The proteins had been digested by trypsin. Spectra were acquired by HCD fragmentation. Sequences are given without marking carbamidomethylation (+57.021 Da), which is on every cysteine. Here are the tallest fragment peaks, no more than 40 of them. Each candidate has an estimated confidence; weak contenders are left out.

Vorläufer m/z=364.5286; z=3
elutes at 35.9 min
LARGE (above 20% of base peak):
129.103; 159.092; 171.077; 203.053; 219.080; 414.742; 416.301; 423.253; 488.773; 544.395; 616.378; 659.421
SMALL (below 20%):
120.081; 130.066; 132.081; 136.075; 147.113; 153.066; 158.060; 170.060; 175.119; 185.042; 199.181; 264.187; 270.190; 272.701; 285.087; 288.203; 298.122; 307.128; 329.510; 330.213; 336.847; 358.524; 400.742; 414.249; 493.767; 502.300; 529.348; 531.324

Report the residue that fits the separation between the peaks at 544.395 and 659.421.
It works out to 115.026, which fits aspartate (D) (residue mass 115.027).

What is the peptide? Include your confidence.
DMWDKLRK (firm, 99%)

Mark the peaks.
423.253 is y6²⁺ | 219.080 is a2 | 159.092 is immonium W | 659.421 is y5 | 414.742 is y6-NH3²⁺ | 416.301 is y3 | 488.773 is y7²⁺ | 544.395 is y4 | 129.103 is y1-H2O | 330.213 is y5²⁺ | 272.701 is y4²⁺ | 414.249 is y6-H2O²⁺ | 147.113 is y1 | 264.187 is y4-NH3²⁺ | 358.524 is precursor-H2O³⁺